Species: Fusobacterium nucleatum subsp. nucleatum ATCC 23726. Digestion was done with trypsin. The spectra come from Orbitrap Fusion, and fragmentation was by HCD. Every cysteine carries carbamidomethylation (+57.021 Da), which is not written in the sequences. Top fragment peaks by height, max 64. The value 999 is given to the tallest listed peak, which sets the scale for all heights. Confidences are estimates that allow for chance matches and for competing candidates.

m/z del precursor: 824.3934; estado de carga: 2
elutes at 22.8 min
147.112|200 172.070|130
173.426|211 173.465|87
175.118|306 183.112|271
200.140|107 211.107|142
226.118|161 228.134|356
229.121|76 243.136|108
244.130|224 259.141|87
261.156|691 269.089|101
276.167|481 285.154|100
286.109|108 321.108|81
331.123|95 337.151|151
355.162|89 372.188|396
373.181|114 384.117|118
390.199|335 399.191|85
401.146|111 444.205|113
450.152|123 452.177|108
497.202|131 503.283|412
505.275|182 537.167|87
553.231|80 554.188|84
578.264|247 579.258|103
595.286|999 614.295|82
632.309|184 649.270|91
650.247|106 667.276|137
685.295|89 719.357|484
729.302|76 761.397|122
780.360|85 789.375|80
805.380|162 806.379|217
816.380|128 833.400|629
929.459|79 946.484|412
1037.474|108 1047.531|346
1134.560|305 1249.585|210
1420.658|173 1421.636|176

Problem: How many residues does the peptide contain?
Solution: 15 residues.

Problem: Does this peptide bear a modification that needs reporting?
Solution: No, there is none to report.

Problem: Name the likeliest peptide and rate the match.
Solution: INGNDSTLNSEIENK
Match confidence: 99%

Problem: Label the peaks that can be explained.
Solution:
147.112 y1
261.156 y2
390.199 y3
503.283 y4
719.357 y6
833.400 y7
946.484 y8
1047.531 y9
1134.560 y10
1249.585 y11
1420.658 y13
228.134 b2
285.154 b3
244.130 y2-NH3
372.188 y3-H2O
816.380 y7-NH3
929.459 y8-NH3
211.107 b2-NH3
497.202 b5-NH3
200.140 a2
172.070 NG internal
243.136 EI internal
331.123 NSE internal
444.205 LNSE internal

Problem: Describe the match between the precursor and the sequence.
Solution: With a calculated m/z of 824.3947, the error comes to -1.5 ppm.